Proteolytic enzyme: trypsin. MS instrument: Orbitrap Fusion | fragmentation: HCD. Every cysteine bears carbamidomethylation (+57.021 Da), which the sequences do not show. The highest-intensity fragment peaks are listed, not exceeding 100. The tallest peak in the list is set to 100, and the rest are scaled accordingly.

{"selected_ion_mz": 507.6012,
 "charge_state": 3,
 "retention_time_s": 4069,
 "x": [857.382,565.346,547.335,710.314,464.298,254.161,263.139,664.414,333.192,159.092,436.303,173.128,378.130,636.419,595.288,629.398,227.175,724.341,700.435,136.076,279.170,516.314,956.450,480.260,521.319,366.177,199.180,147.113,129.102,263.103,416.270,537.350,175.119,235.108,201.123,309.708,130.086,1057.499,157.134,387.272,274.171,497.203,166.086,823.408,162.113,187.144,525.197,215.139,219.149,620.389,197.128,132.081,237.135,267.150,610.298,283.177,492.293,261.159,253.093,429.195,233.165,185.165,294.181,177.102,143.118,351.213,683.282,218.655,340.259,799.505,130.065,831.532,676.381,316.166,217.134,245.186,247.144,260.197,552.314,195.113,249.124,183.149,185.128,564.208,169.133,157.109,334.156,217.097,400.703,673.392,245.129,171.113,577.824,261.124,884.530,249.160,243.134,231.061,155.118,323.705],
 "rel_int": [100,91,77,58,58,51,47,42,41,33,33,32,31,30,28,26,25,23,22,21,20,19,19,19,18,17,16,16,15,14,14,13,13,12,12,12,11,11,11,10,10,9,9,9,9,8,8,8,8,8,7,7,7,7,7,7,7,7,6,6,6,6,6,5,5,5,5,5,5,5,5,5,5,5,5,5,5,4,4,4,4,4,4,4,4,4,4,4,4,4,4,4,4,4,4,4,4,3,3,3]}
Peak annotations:
129.102 → y1-H2O
130.086 → y1-NH3
147.113 → y1
159.092 → imm(W)
173.128 → internal-TV-CO
187.144 → internal-IT-CO
195.113 → internal-PP
197.128 → internal-IT-H2O
201.123 → internal-TV
215.139 → internal-IT
219.149 → internal-VF-CO
231.061 → internal-DD
235.108 → internal-FD-CO
237.135 → b2-NH3
247.144 → internal-VF
254.161 → b2
263.103 → internal-FD
274.171 → b5-H2O++
283.177 → b5++
316.166 → y2-NH3
323.705 → b6-H2O++
333.192 → y2
334.156 → internal-FW
351.213 → b3
378.130 → internal-FDD
429.195 → y6++
436.303 → a4
464.298 → b4
480.260 → y3
525.197 → internal-FDDF
537.350 → a5
547.335 → b5-H2O
564.208 → internal-DDFW
565.346 → b5
595.288 → y4
636.419 → a6
664.414 → b6
710.314 → y5
857.382 → y6
956.450 → y7
1057.499 → y8
Call: RPPITVFDDFWK
Confidence: 0.99
Elemental formula: C74H105N17O18; Monoisotopic mass: 1519.7823 Da; Precursor error: -0.4 ppm; Bonds covered: 10 of 11; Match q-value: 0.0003